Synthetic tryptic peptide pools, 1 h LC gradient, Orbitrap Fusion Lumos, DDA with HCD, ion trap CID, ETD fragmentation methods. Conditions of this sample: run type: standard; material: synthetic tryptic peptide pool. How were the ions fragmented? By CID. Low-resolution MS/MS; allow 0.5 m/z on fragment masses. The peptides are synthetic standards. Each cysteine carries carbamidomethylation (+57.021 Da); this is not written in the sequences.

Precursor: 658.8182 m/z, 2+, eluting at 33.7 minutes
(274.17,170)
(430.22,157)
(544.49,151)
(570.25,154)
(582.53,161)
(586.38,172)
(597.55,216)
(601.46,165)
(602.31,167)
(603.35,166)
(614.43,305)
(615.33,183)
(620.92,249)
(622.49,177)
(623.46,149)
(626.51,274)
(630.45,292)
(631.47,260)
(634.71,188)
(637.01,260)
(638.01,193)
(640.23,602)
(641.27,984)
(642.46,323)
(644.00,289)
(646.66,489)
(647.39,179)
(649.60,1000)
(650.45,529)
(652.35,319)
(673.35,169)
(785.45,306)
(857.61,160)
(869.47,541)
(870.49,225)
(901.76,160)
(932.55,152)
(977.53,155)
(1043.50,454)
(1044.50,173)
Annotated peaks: 586.38 -> y5, 673.35 -> y6, 869.47 -> y8, 1043.50 -> y10, 602.31 -> y11++, 274.17 -> b2, 977.53 -> b9, 614.43 -> b11++, 430.22 -> b4-H2O, 649.60 -> p-H2O++, 870.49 -> y8 isotope, 1044.50 -> y10 isotope
Best match: LCSSPVSM[Oxidation]VHLA, probability 0.90
PTMs: oxidation on M8; Molecular formula: C55H93N15O18S2; Calculated monoisotopic mass: 1315.6264 Da; Mass error: -3.5 ppm; Backbone bonds with an ion: 7 of 11; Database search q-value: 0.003; Peptide ends: one end was not made by the enzyme; Order not shown by the fragments: P5-V6, M8-V9, H10-L11